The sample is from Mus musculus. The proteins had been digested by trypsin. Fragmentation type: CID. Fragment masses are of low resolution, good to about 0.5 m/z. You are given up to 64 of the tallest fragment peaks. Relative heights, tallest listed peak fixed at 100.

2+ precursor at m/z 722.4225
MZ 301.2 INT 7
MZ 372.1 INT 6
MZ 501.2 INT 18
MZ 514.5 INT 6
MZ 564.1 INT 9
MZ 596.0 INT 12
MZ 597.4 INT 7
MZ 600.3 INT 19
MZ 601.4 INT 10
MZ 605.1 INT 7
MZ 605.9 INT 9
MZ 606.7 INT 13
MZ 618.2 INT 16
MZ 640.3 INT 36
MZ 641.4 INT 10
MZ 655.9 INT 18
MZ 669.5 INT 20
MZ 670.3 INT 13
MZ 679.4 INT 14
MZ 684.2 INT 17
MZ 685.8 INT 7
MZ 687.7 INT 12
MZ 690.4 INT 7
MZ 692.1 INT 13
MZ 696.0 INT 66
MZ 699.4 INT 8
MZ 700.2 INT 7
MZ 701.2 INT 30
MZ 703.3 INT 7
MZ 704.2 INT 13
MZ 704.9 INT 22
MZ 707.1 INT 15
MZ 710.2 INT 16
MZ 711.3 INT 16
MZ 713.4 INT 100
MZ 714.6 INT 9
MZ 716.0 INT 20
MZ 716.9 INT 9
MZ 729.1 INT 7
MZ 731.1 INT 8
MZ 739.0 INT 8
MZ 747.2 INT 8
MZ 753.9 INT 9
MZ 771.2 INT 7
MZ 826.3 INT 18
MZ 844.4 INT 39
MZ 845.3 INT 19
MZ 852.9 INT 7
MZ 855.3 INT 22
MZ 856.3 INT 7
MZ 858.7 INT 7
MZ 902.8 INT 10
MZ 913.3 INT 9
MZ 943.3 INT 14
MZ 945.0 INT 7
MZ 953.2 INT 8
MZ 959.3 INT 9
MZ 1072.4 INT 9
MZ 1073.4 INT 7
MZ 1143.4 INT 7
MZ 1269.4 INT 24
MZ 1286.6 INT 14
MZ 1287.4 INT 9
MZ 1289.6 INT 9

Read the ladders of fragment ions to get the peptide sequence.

Neutral mass 1442.830 Da (precursor m/z 722.4225, 2+).

y series, read from the C-terminus, beginning at water plus a proton (19.018):
y 618.2: +599.2 = an unresolved gap
y 844.4: +226.2 = maybe E + P, or L/I + L/I; order not shown
y 1072.4: +228.0 = maybe D + L/I, or E + V, or M + P, or N + N; order not shown
y 1143.4: +71.0 = A
From the last y ion to the intact peptide (MH+): 300.4 = A with the terminal +229.16

The b ladder begins at 1.007 (a proton) and is read from the N-terminus:
b1 301.2: +300.2 = A with the terminal +229.16
b2 372.1: +70.9 = A
b3 501.2: +129.1 = E
b4 600.3: +99.1 = V
b 913.3: +313.0 = an unresolved gap
Spacing between the final b ion and MH+ minus water: 512.5 = an unresolved gap

Across the two ladders, b 913.3 to the complement of y 618.2: 86.7 = S

Combined: [TMT6plex]-AAEV<226.2>S<512.5>. These steps give only the mass of each gap.

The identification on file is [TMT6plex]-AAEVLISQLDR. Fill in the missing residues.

- LI: calculated 226.168, observed 226.2
- QLDR: calculated 512.271, observed 512.5
Whole peptide: calculated 1442.830 Da, measured 1442.830.

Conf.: firm, 99%
Peaks accounted for: {"713.4": "p-H2O++", "844.4": "y7+", "600.3": "b4+", "845.3": "y7+ isotope", "501.2": "b3+", "826.3": "b6+ or y7-H2O+", "618.2": "y5+", "1072.4": "y9+", "913.3": "b7+", "1143.4": "y10+", "301.2": "b1+", "1073.4": "y9+ isotope", "372.1": "b2+"}